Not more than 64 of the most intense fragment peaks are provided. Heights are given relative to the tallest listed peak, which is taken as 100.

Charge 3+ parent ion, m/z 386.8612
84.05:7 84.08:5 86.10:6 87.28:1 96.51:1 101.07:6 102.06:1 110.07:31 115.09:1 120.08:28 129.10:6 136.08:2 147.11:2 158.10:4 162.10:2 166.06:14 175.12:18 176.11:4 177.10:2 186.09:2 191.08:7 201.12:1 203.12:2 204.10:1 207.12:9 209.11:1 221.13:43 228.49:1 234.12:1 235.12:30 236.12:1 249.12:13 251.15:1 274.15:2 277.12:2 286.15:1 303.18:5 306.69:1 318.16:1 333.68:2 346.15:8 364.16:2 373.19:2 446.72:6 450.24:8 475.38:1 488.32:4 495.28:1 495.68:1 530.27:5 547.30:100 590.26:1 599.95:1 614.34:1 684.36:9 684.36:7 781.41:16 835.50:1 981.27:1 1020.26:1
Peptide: TFEPHPFQR 99%
Chemical formula: C54H75N15O14 | Calculated mass: 1157.5618 Da | Precursor mass error: -0.0 ppm | Matched intensity: 80% | Bond coverage: 7 of 8 | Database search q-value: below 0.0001 | Order not fixed by the main ion series: T1-F2
Fragment annotation:
* 547.30 = y4
* 221.13 = a2
* 110.07 = imm(H)
* 235.12 = int(PH)
* 120.08 = imm(F)
* 175.12 = y1
* 781.41 = y6
* 249.12 = b2
* 207.12 = int(PH-CO)
* 684.36 = y5
* 450.24 = y3
* 346.15 = int(EPH-H2O)
* 84.05 = imm(E-H2O)
* 446.72 = y7-H2O²⁺
* 101.07 = imm(Q)
* 303.18 = y2
* 530.27 = y4-NH3
* 158.10 = y1-NH3
* 274.15 = y4²⁺
* 364.16 = int(EPH)
* 277.12 = int(FE)
* 373.19 = int(PFQ)
* 286.15 = y2-NH3
* 102.06 = imm(E)

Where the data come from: Sample source (organism): Verticillium dahliae JR2. Sample conditions: strain: JR2; material: mycelium; medium: potato dextrose medium; time: 72 h growth; extract: GFP-Trap affinity pull-down. Protein cleavage by trypsin. The instrument in this experiment was Q Exactive HF. The software merged each recognised isotope cluster into one peak at charge 1.